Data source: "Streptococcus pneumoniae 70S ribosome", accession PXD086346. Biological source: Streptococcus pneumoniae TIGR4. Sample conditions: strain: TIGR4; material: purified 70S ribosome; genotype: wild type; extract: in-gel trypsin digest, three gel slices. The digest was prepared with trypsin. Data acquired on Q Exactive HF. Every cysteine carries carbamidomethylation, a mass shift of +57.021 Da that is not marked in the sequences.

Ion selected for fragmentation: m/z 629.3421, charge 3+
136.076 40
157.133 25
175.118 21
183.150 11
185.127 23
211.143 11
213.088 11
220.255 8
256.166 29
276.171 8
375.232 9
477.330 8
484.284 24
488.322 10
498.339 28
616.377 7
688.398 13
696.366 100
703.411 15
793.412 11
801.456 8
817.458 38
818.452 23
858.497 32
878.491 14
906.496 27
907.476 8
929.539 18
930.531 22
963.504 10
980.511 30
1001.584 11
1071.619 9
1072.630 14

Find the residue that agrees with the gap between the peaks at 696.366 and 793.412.
A residue mass of 97.053, that of proline (P), matches the observed gap of 97.046.

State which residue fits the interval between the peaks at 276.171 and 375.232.
The step is 99.061; valine (V) has residue mass 99.068 and matches it.

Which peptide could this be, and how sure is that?
1. RDVLPDPLYNSQLVTR (0.99)

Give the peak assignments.
136.076 imm. Y | 175.118 y(1) | 183.150 int LP-CO | 211.143 int LP | 213.088 int PD | 276.171 y(2) | 375.232 y(3) | 484.284 b(4) | 488.322 y(4) | 616.377 y(5) | 696.366 b(6) | 703.411 y(6) | 793.412 b(7) | 817.458 y(7) | 906.496 b(8) | 963.504 y(8)-NH3 | 980.511 y(8)
Looks chimeric with: ALAAAGLEVTAIR, 2+, precursor 628.37. Ions: 185.127 b(2) | 256.166 b(3) | 688.398 y(6) | 858.497 y(8) | 929.539 y(9)